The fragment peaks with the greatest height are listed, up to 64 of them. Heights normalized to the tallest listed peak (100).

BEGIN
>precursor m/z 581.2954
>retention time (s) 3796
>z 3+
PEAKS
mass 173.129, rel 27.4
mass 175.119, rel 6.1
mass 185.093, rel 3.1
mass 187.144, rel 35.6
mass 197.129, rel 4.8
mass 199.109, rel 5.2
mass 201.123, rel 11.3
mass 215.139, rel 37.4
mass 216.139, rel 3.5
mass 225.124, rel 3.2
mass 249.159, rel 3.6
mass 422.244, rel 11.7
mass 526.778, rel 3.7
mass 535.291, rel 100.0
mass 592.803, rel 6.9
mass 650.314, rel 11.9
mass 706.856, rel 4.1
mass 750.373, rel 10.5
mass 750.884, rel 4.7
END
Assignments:
175.119,y1
422.244,y7(2+)
535.291,y9(2+)
592.803,y10(2+)
650.314,y11(2+)
706.856,y12(2+)
750.373,y13(2+)
526.778,y9-17(2+)
225.124,b2-18
215.139,a2
173.129,int(LS-28)
201.123,int(LS)
Suggested sequence: ELSLDDPEVEQVRGR
Est. probability: 0.99
Runners-up: none found
Chemical formula: C72H120N22O28
Calculated mass: 1740.8642 Da
Intensity explained: 79%
Backbone bonds with an ion: 7 of 14
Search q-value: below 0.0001
Protein match: Alanyl-tRNA editing protein Aarsd1 (AARSD1, A0A9L0RPV6)
Species: Equus caballus
Neutral mass: 1740.864 Da

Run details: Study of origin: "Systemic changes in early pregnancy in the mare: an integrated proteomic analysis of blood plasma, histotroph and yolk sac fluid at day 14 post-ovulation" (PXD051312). The sample derives from Equus caballus. The protein sample was treated with trypsin for digestion. The method of fragmentation was HCD.